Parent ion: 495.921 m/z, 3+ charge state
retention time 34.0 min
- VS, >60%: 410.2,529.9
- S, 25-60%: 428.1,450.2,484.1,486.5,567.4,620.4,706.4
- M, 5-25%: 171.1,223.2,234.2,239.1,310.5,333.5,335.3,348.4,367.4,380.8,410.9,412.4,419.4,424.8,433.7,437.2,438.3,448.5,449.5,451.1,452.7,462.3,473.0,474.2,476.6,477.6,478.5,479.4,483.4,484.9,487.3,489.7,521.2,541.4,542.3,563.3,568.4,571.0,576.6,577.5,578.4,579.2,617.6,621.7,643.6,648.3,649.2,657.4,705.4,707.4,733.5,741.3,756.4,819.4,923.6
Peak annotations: [(335.3, "y2+"), (450.2, "y3+"), (563.3, "y4+"), (620.4, "y5+"), (733.5, "y6+"), (367.4, "y6++"), (473.0, "y8++"), (529.9, "y9++"), (657.4, "y12++"), (428.1, "b5+"), (542.3, "b6+"), (433.7, "b9++"), (923.6, "b10+"), (462.3, "b10++"), (576.6, "b12++"), (577.5, "y10-H2O++"), (410.2, "b5-H2O+"), (567.4, "b12-H2O++"), (451.1, "y3+ isotope")]
Likeliest peptide: ATAALNPNLGIDC(+57.02)R [confident, 99%]
Monoisotopic mass: 1484.7406 Da | Cleavages seen: 8 of 13 | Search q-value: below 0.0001 | Order taken from the database: A1-T2, A3-L5, P7-N8, C13-R14

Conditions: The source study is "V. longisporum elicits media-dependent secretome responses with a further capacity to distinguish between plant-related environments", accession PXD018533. The biological material was derived from Verticillium longisporum. Sample conditions: strain: Vl43; material: culture supernatant (exoproteome); medium: simulated xylem medium; time: 4 days in test medium after 4 days pre-culture. Proteins were digested with trypsin. Run on LTQ Orbitrap Velos, fragmented with CID. MS2 resolution: low (0.5 m/z tolerance).